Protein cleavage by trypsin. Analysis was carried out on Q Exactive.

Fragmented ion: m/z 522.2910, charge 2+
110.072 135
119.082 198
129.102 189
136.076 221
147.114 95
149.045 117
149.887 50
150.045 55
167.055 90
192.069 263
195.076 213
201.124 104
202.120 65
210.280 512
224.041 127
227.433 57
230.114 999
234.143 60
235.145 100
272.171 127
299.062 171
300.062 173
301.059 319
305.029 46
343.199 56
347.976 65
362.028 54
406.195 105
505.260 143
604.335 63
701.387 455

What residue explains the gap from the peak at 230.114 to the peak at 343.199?
Here the gap is 113.085, a match for leucine or isoleucine (L/I) with its residue mass of 113.084.

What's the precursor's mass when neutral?
The value is 1042.567 Da, the product of (m/z − 1.00728) and 2.

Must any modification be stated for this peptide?
No, there is none to report.

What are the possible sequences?
TQIPVVGDSK, secure, 99%

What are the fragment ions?
147.114: y1, 234.143: y2, 406.195: y4, 505.260: y5, 604.335: y6, 701.387: y7, 230.114: b2, 343.199: b3, 129.102: y1-H2O, 202.120: a2

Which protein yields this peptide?
Acetolactate synthase large subunit (ilvB, P37251), residues 327 to 336.

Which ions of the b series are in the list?
b2 and b3.

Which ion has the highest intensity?
m/z 230.114, ion b2, the first 2 residues (TQ), charge 1+.

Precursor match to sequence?
A theoretical m/z of 522.2902 puts the error at +1.5 ppm.